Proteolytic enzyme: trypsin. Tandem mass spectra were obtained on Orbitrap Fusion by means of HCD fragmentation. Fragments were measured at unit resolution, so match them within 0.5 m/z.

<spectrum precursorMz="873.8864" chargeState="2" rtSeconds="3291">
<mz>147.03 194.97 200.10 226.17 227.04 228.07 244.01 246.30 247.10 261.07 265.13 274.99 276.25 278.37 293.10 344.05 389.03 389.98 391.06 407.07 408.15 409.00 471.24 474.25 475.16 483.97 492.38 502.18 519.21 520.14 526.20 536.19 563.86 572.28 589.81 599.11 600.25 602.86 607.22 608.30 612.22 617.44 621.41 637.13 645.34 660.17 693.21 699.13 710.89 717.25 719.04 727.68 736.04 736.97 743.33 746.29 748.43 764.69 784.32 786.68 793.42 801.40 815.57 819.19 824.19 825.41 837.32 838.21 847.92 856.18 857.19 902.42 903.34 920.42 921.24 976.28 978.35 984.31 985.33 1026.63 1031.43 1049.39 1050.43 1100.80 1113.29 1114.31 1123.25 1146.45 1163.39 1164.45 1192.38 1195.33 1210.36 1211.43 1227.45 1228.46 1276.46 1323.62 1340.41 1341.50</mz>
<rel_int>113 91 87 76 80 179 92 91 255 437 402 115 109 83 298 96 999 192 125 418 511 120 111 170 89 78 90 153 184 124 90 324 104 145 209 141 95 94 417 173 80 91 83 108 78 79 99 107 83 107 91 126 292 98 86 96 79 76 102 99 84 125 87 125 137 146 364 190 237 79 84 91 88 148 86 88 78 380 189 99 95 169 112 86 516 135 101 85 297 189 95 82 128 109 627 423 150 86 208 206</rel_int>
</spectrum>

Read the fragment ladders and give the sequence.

Given a precursor m/z of 873.8864 and a charge of 2+, the neutral mass equals 1745.758 Da.

y ions: C-terminus first, starting mass water plus a proton (19.018):
y1 147.03: +128.01 = K/Q
y2 261.07: +114.04 = N
y3 408.15: +147.08 = F
y4 536.19: +128.04 = K/Q
y5 607.22: +71.03 = A
y7 837.32: +230.10 = a gap that fits D + D, or E + T, or M + V (order open)
y8 984.31: +146.99 = possibly F, or M(+15.99)
y9 1113.29: +128.98 = E
y10 1227.45: +114.16 = N
y11 1340.41: +112.96 = L/I
From the final y ion to the full peptide (MH+): 406.36 = an open gap

The b-ion series, read from the N-terminus, with a start of 1.007 (one proton):
b2 293.10: +292.09 = a gap that fits E + Y (order open)
b3 407.07: +113.97 = N
b4 520.14: +113.07 = L/I

Partial sequence: <gap 292.09>NLNE<gap 146.99><gap 230.10>A(K/Q)FN(K/Q). I and L are not distinguished.

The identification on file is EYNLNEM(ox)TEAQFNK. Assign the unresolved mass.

292.09 Da is EY, whose residues add up to 292.106.
146.99 Da is M(ox), whose residues add up to 147.035.
230.10 Da is TE, whose residues add up to 230.090.
The peptide's calculated mass is 1745.757 Da.

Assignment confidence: 0.99
Assigned peaks:
147.03: y1
244.01: y2-NH3
261.07: y2
265.13: a2
274.99: b2-H2O
293.10: b2
389.03: b3-H2O
407.07: b3
408.15: y3
409.00: y3 M+1
502.18: b4-H2O
519.21: y4-NH3
520.14: b4
536.19: y4
607.22: y5
608.30: y5 M+1
746.29: b6-NH3
837.32: y7
838.21: y7 M+1
984.31: y8
985.33: y8 M+1
1113.29: y9
1114.31: y9 M+1
1227.45: y10
1228.46: y10 M+1
1340.41: y11
1341.50: y11 M+1